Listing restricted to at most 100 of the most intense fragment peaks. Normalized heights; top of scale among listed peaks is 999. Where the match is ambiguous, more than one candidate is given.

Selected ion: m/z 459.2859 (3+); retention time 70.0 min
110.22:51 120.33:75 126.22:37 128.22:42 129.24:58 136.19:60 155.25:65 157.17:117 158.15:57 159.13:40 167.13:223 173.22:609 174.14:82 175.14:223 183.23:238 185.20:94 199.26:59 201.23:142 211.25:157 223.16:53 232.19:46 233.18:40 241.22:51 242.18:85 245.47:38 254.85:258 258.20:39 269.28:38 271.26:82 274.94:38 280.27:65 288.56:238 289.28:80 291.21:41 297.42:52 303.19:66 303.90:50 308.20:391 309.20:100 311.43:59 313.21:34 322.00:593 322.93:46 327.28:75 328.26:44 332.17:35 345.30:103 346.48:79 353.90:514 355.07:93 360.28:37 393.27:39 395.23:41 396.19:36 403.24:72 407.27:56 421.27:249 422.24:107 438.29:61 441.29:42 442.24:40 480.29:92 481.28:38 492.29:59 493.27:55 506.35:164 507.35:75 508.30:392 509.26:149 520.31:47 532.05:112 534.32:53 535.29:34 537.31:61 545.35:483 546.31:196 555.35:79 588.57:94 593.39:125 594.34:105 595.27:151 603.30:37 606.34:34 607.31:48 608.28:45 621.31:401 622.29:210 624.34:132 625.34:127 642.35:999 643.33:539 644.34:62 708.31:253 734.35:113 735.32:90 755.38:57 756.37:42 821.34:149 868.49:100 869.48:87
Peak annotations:
175.14 → y1
545.35 → y5
642.35 → y6
322.00 → y6(2+)
755.38 → y7
868.49 → y8
532.05 → y9(2+)
588.57 → y10(2+)
508.30 → b4
254.85 → b4(2+)
621.31 → b5
734.35 → b6
157.17 → y1-H2O
271.26 → y2-NH3
173.22 → a2
201.23 → b2 or y3(2+)
509.26 → b4 iso1
546.31 → y5 iso1
622.29 → b5 iso1
643.33 → y6 iso1
Proposed sequence: TVLH(cam)LIPSGILR, 85%
Molecular formula: C63H110N18O16
Calculated mass: 1374.8347 Da
Mass error: +0.8 ppm
Intensity explained: 46%
Neutral mass: 1374.836 Da

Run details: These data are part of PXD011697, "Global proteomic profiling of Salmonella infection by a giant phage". The material is from Salmonella phage SPN3US. Recorded for this sample: material: cells; medium: M9CA medium with glucose. Cleavage enzyme: trypsin. MS used: Orbitrap Fusion Lumos. MS2 resolution: low (0.5 m/z tolerance).